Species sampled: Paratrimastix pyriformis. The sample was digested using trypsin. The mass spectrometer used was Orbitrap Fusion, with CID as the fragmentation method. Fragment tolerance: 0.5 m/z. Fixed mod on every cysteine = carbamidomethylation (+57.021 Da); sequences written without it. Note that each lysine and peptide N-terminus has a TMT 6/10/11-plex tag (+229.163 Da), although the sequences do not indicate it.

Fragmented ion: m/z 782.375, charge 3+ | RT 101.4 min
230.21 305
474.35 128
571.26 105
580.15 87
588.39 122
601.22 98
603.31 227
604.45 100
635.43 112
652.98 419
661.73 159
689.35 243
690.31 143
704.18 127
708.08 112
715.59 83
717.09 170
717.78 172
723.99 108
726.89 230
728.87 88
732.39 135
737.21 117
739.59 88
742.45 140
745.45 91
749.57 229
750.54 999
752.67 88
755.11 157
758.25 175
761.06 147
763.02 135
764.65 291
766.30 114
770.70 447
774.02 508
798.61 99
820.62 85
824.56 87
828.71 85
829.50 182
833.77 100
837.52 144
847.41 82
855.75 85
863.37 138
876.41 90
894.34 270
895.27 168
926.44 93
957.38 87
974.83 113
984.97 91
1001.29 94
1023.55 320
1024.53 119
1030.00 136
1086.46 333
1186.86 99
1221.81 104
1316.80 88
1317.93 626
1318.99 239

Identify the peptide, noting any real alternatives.
GTLSTPNGDSYEGSFEEGLR
P(correct): 99%
Next best: none

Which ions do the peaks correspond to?
474.35 y4; 588.39 b4; 603.31 y5; 604.45 y5 isotope; 652.98 b11-H2O²⁺; 689.35 b5; 690.31 b5 isotope; 732.39 y6-H2O; 750.54 y6; 755.11 b13²⁺; 798.61 b14²⁺; 837.52 y7; 876.41 y8-H2O; 894.34 y8; 895.27 y8 isotope; 957.38 b8; 1001.29 b17²⁺; 1023.55 y9; 1024.53 y9 isotope; 1086.46 b19²⁺